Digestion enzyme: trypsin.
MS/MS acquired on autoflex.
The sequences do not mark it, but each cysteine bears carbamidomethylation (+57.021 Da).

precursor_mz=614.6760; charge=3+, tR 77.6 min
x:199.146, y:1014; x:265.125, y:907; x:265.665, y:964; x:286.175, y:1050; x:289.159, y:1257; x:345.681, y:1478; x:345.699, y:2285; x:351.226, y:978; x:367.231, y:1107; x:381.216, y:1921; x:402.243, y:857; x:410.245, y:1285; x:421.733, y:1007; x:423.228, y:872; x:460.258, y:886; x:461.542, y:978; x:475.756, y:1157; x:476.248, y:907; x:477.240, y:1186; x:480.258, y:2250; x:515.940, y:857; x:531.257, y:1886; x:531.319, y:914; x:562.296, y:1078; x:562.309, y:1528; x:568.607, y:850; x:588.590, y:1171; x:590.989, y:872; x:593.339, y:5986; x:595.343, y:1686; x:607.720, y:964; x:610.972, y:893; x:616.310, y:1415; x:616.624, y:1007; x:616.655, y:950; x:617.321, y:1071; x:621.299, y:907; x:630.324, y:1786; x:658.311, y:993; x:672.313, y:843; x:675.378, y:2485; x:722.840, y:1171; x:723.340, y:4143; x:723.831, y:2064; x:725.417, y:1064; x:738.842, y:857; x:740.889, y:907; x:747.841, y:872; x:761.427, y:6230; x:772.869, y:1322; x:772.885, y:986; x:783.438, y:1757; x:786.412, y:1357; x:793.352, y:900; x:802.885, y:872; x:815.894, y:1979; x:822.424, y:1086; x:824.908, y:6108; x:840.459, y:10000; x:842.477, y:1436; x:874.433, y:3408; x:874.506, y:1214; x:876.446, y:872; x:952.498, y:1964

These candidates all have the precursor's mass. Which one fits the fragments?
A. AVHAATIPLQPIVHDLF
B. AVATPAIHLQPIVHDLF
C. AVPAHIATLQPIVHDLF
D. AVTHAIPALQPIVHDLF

D, AVTHAIPALQPIVHDLF. Matched b and y ions: 6 for A, 6 for B, 6 for C and 9 for D.

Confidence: 99%
Ion assignments: y4 (531.257) | y5 (630.324) | y7 (840.459) | b5 (480.258) | b6 (593.339) | b7^2 (345.699) | b8 (761.427) | b8^2 (381.216) | b9 (874.506) | y8-H2O^2 (475.756) | y8-NH3^2 (476.248) | internal PIVHD (562.296) | internal PIVHDL (675.378)